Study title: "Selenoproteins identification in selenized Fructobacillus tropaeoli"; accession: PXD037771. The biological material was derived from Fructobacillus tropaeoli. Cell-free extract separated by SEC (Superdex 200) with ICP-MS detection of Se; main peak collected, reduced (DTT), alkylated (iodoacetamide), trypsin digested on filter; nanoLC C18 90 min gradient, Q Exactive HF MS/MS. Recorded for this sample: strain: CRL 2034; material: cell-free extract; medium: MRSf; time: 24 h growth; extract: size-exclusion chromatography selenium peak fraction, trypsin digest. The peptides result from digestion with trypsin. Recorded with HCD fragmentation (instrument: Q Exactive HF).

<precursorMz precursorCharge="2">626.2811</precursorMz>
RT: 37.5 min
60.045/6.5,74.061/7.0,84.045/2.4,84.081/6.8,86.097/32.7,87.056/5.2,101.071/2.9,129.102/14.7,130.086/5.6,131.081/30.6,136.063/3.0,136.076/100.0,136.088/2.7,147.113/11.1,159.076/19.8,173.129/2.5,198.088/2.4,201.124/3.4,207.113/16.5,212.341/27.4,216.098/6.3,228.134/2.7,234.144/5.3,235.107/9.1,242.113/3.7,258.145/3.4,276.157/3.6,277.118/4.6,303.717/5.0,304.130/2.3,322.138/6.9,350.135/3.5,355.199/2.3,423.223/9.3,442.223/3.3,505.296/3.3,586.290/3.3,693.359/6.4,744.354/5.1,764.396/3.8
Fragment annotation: [(147.113, "y1 +K"), (276.157, "y2 +E"), (423.223, "y3 +F"), (586.290, "y4 +Y"), (744.354, "y6 +GT"), (159.076, "b2 +SA"), (322.138, "b3 +Y"), (129.102, "y1-H2O"), (130.086, "y1-NH3"), (258.145, "y2-H2O"), (304.130, "b3-H2O"), (60.045, "a1"), (131.081, "a2"), (207.113, "int AY-CO"), (235.107, "int AY"), (277.118, "int FE"), (350.135, "int YAD"), (74.061, "imm(T)"), (84.045, "imm(E-H2O)"), (84.081, "imm(K-NH3)"), (136.076, "imm(Y)")]
Putative IDs:
1. SAYADGTYFEK	firm
PTMs: none
Precursor error: +1.7 ppm
Intensity explained: 69%
Cleavages seen: 7 of 10
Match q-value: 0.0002
From protein: Ribonucleoside-diphosphate reductase (FTRO_0060910, A0A3F3H4H7)
Organism: Fructobacillus tropaeoli